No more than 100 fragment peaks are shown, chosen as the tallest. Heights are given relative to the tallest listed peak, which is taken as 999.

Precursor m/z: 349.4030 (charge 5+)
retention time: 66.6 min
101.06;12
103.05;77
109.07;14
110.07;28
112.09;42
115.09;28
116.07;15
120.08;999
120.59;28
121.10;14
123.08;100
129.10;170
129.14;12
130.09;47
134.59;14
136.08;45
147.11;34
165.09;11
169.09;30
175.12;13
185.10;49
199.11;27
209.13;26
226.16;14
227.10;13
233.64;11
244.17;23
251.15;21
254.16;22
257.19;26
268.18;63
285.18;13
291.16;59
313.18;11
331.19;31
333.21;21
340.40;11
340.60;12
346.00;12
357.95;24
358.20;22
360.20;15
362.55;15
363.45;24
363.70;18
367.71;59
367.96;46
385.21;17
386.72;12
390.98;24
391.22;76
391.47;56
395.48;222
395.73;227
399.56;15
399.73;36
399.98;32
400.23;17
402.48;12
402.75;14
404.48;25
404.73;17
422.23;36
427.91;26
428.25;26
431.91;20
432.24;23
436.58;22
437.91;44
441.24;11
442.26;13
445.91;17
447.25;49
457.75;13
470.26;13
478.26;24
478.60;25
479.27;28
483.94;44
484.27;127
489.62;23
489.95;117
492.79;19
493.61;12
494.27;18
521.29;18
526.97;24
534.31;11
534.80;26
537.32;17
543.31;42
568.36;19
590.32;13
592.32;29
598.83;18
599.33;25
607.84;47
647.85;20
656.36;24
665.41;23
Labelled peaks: 147.11 y(1) +K, 244.17 y(2) +P, 568.36 y(5) +PRA, 665.41 y(6) +P, 333.21 y(6)^2, 492.79 y(8)^2 +YR, 543.31 y(9)^2 +T, 362.55 y(9)^3, 607.84 y(10)^2 +E, 656.36 y(11)^2 +P, 437.91 y(11)^3, 489.95 y(12)^3 +R, 360.20 b(8)^3, 129.10 y(1)-H2O, 130.09 y(1)-NH3, 226.16 y(2)-H2O, 402.75 y(7)-NH3^2, 534.31 y(9)-H2O^2, 534.80 y(9)-NH3^2, 598.83 y(10)-H2O^2, 599.33 y(10)-NH3^2, 647.85 y(11)-NH3^2, 346.00 prec-NH3^5, 199.11 PE-CO internal, 227.10 PE internal, 254.16 RP internal, 112.09 immonium R-NH3, 120.08 immonium F, 136.08 immonium Y
Best candidate: FKRPETYRPPRAPK
ID confidence: 99%
Not ruled out: none
Modified residues: none | Elemental formula: C80H127N25O19 | Calculated mass: 1741.9740 Da | Precursor mass error: +2.6 ppm | Share of listed intensity explained: 45% | Bond coverage: 9 of 13 | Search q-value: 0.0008 | Order not fixed by the main ion series: F1-K2, Y7-R8, P10-A12

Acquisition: Species sampled: Macrostomum lignano. The digestion used trypsin. Fragment spectra were generated by HCD and measured on Q Exactive.